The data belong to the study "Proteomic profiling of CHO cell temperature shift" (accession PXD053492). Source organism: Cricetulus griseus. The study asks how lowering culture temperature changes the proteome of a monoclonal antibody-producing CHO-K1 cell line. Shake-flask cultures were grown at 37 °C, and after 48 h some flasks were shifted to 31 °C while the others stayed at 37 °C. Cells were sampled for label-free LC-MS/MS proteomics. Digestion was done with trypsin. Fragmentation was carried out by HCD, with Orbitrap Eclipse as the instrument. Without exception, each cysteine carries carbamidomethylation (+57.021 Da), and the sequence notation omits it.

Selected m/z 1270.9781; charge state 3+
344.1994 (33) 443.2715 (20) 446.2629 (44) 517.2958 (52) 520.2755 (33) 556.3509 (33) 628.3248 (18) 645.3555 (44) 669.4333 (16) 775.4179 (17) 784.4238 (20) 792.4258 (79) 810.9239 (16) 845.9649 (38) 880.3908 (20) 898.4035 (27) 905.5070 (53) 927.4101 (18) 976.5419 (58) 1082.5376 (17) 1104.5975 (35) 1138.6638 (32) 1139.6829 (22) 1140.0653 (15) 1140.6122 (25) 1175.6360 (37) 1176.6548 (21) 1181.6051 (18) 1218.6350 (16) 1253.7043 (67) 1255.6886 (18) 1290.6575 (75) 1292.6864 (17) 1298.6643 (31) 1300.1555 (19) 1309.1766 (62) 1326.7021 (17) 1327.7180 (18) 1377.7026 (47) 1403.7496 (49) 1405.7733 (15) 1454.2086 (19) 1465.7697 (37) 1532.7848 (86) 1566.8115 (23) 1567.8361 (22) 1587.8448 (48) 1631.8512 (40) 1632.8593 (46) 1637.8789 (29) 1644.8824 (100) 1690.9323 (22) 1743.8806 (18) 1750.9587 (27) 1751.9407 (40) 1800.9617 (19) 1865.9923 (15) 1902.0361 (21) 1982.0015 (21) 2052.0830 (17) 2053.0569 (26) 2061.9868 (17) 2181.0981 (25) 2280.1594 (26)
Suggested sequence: MLVVLLQANRDPDTAIDDAQVELDAQALFQAGELK [0.90]
Elemental formula: C166H272N44O56S; Theoretical neutral mass: 3809.9510 Da; Bonds covered: 24 of 34; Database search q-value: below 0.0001; Measured neutral mass: 3809.912 Da; Residues whose order the peaks leave open: M1-V3, Q7-R10, P12-D13, D18-A19, G32-K35
Assignments: 344.1994 b3, 443.2715 b4, 446.2629 y4, 517.2958 y5, 556.3509 b5, 628.3248 y6-17, 645.3555 y6, 669.4333 b6, 775.4179 b14-17^2+, 792.4258 y7, 810.9239 b15-17^2+, 905.5070 y8, 976.5419 y9, 1104.5975 y10, 1138.6638 b10, 1175.6360 y11, 1253.7043 b11, 1290.6575 y12, 1403.7496 y13, 1465.7697 b13, 1532.7848 y14, 1566.8115 b14, 1631.8512 y15, 1632.8593 y15 M+1, 1637.8789 b15, 1750.9587 b16, 1865.9923 b17, 2052.0830 b19